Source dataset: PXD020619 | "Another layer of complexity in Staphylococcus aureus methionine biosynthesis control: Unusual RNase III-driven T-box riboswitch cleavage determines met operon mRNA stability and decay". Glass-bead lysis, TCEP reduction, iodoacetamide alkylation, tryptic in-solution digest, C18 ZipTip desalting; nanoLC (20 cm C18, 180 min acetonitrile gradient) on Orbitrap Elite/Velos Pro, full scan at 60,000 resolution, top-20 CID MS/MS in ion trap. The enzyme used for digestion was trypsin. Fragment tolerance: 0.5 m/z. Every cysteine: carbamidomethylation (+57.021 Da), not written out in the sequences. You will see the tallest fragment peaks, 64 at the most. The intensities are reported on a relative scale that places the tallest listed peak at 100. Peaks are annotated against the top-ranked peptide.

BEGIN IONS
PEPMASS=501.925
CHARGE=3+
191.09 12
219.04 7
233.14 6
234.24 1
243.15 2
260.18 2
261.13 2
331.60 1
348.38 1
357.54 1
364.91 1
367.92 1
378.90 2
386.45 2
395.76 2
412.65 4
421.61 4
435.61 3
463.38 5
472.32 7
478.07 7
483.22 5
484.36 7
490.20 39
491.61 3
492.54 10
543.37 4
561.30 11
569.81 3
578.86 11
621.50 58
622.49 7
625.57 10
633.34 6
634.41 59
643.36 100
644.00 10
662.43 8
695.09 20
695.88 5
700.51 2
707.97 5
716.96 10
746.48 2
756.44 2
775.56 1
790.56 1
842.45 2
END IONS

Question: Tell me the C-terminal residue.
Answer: Lysine (K).

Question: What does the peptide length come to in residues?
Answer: Residues: 14.

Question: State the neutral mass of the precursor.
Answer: 1502.753 Da, which is the difference m/z − 1.00728 multiplied by 3.

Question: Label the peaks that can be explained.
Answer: 561.30 = y5, 662.43 = y6 +T, 578.86 = y11++, 643.36 = y12++ +E, 716.96 = y13++ +F, 219.04 = b2 +AF, 421.61 = b8++, 569.81 = y11-H2O++, 634.41 = y12-H2O++, 707.97 = y13-H2O++, 412.65 = b8-H2O++, 463.38 = b9-H2O++, 191.09 = a2

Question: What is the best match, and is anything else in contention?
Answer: AFEAHASQTGPFLK
Estimated confidence: 99%

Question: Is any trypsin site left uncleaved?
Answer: None were missed.

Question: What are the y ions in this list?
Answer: y5, y6, y11, y12 and y13.

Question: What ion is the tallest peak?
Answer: At m/z 643.36 the ion is y12++, which denotes the last 12 residues (EAHASQTGPFLK), charge 2+.